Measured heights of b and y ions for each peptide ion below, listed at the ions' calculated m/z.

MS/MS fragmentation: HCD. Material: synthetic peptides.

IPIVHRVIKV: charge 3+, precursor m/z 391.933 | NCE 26
118.086 = 8% "y1"
211.144 = 18% "b2"
246.181 = 10% "y2"
359.265 = 1% "y3"
376.250 = 10% "y6²⁺"
408.266 = 7% "b7²⁺"
425.785 = 31% "y7²⁺"
482.327 = 33% "y8²⁺"
530.853 = 100% "y9²⁺"
614.435 = 3% "y5"
751.494 = 12% "y6"
815.525 = 8% "b7"
850.562 = 13% "y7"
963.646 = 2% "y8"

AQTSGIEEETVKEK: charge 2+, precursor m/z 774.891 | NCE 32
147.113 = 10% "y1"
200.103 = 100% "b2"
276.155 = 15% "y2"
301.151 = 23% "b3"
388.183 = 2% "b4"
404.250 = 41% "y3"
445.204 = 6% "b5"
496.251 = 1% "y8²⁺"
503.319 = 14% "y4"
552.793 = 2% "y9²⁺"
558.288 = 4% "b6"
581.304 = 7% "y10²⁺"
604.366 = 20% "y5"
624.820 = 9% "y11²⁺"
675.343 = 33% "y12²⁺"
733.409 = 18% "y6"
739.373 = 5% "y13²⁺"
862.452 = 30% "y7"
945.416 = 2% "b9"
991.494 = 68% "y8"
1104.578 = 17% "y9"
1161.600 = 44% "y10"
1248.632 = 55% "y11"
1349.679 = 74% "y12"

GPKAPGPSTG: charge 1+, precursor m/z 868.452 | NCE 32
155.081 = 3% "b2"
283.176 = 5% "b3"
354.214 = 16% "b4"
361.172 = 11% "y4"
418.193 = 5% "y5"
508.288 = 3% "b6"
515.246 = 100% "y6"
586.283 = 19% "y7"
692.373 = 2% "b8"
714.378 = 3% "y8"
793.420 = 2% "b9"

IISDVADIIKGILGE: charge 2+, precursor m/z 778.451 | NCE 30
148.060 = 100% "y1"
205.082 = 40% "y2"
227.175 = 91% "b2"
314.207 = 14% "b3"
318.166 = 28% "y3"
488.271 = 5% "y5"
528.303 = 23% "b5"
563.329 = 19% "b11²⁺"
599.340 = 8% "b6"
616.366 = 59% "y6"
714.367 = 33% "b7"
729.451 = 38% "y7"
827.451 = 23% "b8"
940.535 = 9% "b9"
957.562 = 34% "y9"
1028.599 = 67% "y10"
1125.651 = 42% "b11"
1127.667 = 14% "y11"
1238.735 = 29% "b12"
1242.694 = 11% "y12"
1329.726 = 67% "y13"

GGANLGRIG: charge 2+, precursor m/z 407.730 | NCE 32
115.050 = 8% "b2"
186.087 = 18% "b3"
189.123 = 5% "y2"
300.130 = 6% "b4"
345.224 = 5% "y3"
402.246 = 100% "y4"
413.214 = 2% "b5"
515.330 = 47% "y5"
626.337 = 3% "b7"
629.373 = 41% "y6"
700.410 = 6% "y7"

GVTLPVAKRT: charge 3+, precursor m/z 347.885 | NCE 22
157.097 = 10% "b2"
336.214 = 100% "y6²⁺"
392.756 = 9% "y7²⁺"
443.279 = 58% "y8²⁺"
475.299 = 6% "y4"
574.367 = 3% "y5"
671.420 = 28% "y6"

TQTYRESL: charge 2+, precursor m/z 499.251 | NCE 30
132.102 = 17% "y1"
219.134 = 4% "y2"
230.114 = 35% "b2"
331.161 = 3% "b3"
504.278 = 7% "y4"
667.341 = 22% "y5"
768.389 = 100% "y6"
779.368 = 4% "b6"
866.400 = 3% "b7"
896.447 = 3% "y7"

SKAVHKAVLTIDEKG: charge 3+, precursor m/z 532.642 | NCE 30
204.134 = 36% "y2"
216.134 = 53% "b2"
287.171 = 14% "b3"
326.200 = 28% "b6²⁺"
333.177 = 57% "y3"
361.719 = 36% "b7²⁺"
386.240 = 16% "b4"
411.253 = 58% "b8²⁺"
448.204 = 36% "y4"
467.795 = 58% "b9²⁺"
518.319 = 32% "b10²⁺"
523.299 = 23% "b5"
537.314 = 15% "y10²⁺"
561.288 = 30% "y5"
574.861 = 15% "b11²⁺"
605.843 = 53% "y11²⁺"
632.375 = 58% "b12²⁺"
651.394 = 8% "b6"
655.377 = 24% "y12²⁺"
662.336 = 78% "y6"
690.896 = 100% "y13²⁺"
696.896 = 28% "b13²⁺"
722.431 = 12% "b7"
775.420 = 53% "y7"
821.499 = 16% "b8"
874.488 = 25% "y8"
934.583 = 13% "b9"
945.525 = 27% "y9"
1073.620 = 9% "y10"

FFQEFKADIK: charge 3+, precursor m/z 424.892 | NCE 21
147.113 = 9% "y1"
260.197 = 72% "y2"
295.144 = 17% "b2"
361.216 = 12% "y6²⁺"
423.203 = 3% "b3"
425.737 = 2% "y7²⁺"
446.261 = 5% "y4"
489.766 = 53% "y8²⁺"
507.240 = 31% "b8²⁺"
552.245 = 5% "b4"
563.301 = 100% "y9²⁺"
574.356 = 2% "y5"
721.424 = 3% "y6"
850.467 = 6% "y7"
1013.473 = 3% "b8"